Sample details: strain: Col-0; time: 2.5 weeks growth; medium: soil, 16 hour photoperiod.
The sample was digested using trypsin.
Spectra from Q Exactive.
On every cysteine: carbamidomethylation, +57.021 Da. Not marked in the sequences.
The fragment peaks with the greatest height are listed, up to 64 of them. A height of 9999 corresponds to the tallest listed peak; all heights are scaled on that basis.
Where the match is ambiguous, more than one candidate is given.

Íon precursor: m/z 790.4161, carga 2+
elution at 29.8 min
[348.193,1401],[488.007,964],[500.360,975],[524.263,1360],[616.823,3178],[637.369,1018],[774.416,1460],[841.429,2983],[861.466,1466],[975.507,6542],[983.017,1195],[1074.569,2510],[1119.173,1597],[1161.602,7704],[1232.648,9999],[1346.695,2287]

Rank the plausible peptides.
{"YAIASVNSHIYSVR": "99%"}

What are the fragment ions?
b3+ 348.193 | y11++ 616.823 | y5+ 637.369 | y7+ 861.466 | y8+ 975.507 | y9+ 1074.569 | y10+ 1161.602 | y11+ 1232.648

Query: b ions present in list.
b3.